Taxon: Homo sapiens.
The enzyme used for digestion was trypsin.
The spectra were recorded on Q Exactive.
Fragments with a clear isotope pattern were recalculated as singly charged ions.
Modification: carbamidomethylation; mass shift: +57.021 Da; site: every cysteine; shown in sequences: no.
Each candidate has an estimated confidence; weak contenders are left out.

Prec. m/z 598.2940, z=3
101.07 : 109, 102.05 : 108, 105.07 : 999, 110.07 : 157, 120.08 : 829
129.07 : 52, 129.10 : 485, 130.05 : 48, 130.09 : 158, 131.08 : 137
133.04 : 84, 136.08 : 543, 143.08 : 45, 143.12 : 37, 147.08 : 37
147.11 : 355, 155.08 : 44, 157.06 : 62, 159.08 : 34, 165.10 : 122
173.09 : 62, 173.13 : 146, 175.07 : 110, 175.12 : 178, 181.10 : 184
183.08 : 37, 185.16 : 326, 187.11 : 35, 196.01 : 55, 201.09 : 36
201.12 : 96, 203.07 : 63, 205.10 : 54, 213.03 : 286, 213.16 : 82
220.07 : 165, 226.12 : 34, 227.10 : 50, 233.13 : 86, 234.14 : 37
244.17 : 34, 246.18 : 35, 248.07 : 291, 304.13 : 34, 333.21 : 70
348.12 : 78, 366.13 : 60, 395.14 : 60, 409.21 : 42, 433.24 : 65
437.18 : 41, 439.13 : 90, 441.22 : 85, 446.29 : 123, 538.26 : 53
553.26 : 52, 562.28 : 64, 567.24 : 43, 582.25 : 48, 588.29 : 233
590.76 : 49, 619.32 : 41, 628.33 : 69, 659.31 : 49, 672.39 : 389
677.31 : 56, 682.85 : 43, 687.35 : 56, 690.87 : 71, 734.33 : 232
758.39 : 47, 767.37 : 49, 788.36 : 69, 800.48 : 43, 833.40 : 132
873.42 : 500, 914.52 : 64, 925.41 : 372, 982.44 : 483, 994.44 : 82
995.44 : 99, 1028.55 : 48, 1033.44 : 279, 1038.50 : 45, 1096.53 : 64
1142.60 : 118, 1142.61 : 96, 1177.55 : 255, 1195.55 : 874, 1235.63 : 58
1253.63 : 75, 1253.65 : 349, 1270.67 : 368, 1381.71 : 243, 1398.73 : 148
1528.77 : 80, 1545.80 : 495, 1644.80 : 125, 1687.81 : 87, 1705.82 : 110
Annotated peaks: 120.08 imm. F | 1545.80 y13 | 129.10 y1-18 | 672.39 y6 | 1270.67 y11 | 147.11 y1 | 1253.65 y11-17 | 248.07 b2 | 1381.71 y12-17 | 220.07 a2 | 130.09 y1-17 | 1398.73 y12 | 446.29 y4 | 1705.82 y14 | 101.07 imm. Q | 102.05 imm. E | 1142.61 y10 | 1687.81 y14-18 | 133.04 imm. C(cam) | 1528.77 y13-17 | 690.87 y12-18^2 | 333.21 y3 | 914.52 y8 | 395.14 b3 | 800.48 y7 | 246.18 y2
Suggested sequence: SCFQQNNNKPEISVK, confident
Modified residues: only the fixed ones
Formula: C75H121N23O26S
Calculated mass: 1791.8574 Da
Precursor error: +1.6 ppm
Bond coverage: 12 of 14
Protein's organism: Homo sapiens
Order not shown by the fragments: P10-E11